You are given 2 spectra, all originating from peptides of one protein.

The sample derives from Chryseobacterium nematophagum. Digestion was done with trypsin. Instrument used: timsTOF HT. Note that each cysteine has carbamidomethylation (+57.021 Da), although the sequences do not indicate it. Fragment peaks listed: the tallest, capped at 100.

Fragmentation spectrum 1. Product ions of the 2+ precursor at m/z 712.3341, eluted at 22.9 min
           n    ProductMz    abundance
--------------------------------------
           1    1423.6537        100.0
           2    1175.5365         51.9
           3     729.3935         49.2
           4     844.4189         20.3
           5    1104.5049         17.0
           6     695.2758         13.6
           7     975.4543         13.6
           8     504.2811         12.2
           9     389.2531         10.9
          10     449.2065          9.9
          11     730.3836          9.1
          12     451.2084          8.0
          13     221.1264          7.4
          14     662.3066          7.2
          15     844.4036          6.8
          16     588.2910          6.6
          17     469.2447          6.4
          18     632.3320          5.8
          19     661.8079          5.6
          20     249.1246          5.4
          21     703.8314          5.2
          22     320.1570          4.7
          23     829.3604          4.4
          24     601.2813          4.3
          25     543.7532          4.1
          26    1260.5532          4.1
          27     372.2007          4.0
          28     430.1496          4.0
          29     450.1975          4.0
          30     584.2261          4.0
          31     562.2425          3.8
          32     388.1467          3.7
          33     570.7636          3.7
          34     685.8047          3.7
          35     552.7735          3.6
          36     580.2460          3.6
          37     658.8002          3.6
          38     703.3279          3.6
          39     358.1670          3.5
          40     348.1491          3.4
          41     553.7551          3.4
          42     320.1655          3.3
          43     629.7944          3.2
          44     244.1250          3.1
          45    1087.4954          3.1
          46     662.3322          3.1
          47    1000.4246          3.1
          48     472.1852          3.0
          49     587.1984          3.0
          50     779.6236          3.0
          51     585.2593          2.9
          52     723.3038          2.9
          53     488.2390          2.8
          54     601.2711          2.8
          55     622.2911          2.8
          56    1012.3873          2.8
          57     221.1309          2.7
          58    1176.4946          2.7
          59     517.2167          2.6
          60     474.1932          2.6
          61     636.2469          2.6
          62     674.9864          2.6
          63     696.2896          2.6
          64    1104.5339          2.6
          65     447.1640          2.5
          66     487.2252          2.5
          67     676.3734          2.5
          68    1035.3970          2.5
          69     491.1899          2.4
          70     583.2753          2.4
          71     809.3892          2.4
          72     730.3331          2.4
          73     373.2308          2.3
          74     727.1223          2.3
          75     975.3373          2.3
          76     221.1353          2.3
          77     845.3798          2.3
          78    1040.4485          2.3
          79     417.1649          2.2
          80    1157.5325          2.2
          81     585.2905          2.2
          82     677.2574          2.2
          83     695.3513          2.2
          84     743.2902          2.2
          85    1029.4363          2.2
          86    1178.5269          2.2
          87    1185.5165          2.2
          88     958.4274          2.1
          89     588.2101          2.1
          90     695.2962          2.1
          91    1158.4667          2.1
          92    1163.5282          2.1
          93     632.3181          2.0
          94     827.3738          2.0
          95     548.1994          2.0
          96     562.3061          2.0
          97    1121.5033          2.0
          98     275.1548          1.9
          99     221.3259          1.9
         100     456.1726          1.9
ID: TFAEMDPQDKNK (99%)
Peak annotations: {"y3": 389.25, "y4": 504.28, "y5": 632.33, "y6": 729.39, "y7": 844.42, "y8": 975.45, "y8²⁺": 488.24, "y9": 1104.50, "y10": 1175.54, "y11²⁺": 661.81, "b2": 249.12, "b3": 320.16, "b4": 449.21, "b5": 580.25, "b6": 695.28, "b9": 1035.40, "y8-NH3": 958.43, "y9-H2O²⁺": 543.75, "y10-H2O": 1157.53, "b5-H2O": 562.24, "b6-H2O": 677.26, "a2": 221.13, "parent-H2O²⁺": 703.33, "parent": 1423.65, "int. DPQD": 456.17, "int. PQDK": 469.24, "int. MDPQ": 472.19, "y11²⁺ M+1": 662.31, "parent-H2O²⁺ M+1": 703.83}

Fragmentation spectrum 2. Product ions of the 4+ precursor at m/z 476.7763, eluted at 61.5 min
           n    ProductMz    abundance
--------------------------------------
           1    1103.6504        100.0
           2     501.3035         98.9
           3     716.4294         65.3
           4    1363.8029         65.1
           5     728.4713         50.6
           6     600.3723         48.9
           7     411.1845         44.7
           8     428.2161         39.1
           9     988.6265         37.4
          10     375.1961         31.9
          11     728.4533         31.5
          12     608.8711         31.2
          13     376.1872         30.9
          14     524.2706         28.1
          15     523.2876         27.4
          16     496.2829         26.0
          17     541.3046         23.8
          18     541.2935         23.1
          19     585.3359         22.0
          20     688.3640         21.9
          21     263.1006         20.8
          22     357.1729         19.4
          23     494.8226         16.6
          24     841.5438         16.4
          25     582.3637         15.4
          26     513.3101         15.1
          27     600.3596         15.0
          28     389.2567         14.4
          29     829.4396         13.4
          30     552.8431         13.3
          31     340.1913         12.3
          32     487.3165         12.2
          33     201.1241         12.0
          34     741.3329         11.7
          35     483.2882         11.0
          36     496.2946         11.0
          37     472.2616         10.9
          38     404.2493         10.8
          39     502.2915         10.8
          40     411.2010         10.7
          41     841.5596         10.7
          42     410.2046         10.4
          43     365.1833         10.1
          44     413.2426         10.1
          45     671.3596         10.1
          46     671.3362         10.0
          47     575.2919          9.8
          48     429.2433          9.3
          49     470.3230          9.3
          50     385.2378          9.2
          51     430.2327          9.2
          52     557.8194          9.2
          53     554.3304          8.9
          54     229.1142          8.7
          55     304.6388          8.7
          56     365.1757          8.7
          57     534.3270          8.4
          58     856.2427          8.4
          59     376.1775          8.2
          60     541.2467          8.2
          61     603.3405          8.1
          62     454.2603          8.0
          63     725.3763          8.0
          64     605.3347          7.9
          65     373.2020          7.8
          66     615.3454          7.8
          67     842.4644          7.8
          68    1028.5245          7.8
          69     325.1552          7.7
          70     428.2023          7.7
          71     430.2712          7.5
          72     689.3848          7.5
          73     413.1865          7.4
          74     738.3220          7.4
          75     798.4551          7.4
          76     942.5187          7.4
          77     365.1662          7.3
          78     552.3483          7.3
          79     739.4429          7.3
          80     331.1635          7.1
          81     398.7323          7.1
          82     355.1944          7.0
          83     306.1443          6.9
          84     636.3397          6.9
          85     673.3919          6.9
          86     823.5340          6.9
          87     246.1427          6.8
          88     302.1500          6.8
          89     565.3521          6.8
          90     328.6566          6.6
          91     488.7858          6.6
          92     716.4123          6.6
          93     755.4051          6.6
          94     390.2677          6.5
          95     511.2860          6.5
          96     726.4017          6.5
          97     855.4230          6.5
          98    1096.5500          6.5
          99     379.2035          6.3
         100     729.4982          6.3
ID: QALDLFLDFLKVPEKK (99%)
Peak annotations: {"y3": 404.25, "y4": 501.30, "y5": 600.37, "y6": 728.47, "y7": 841.54, "y8": 988.63, "y8²⁺": 494.82, "y9": 1103.65, "y10²⁺": 608.87, "y11": 1363.80, "y13⁴⁺": 398.73, "b4": 428.22, "b5": 541.29, "b6": 688.36, "y4-H2O": 483.29, "y5-H2O": 582.36, "y7-H2O": 823.53, "y10-NH3²⁺": 600.36, "y11-H2O²⁺": 673.39, "b4-H2O": 410.20, "b4-NH3": 411.18, "b5-H2O": 523.29, "b5-NH3": 524.27, "b6-NH3": 671.34, "int. DLF": 376.19, "int. FLK": 389.26, "int. ALDL": 413.24}

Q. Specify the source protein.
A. dITP/XTP pyrophosphatase (rdgB, A0A3M7L966).

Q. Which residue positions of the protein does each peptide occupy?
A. TFAEMDPQDKNK (163-174), QALDLFLDFLKVPEKK (180-195).

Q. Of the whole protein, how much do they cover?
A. They account for 28 of the protein's 195 residues (14%).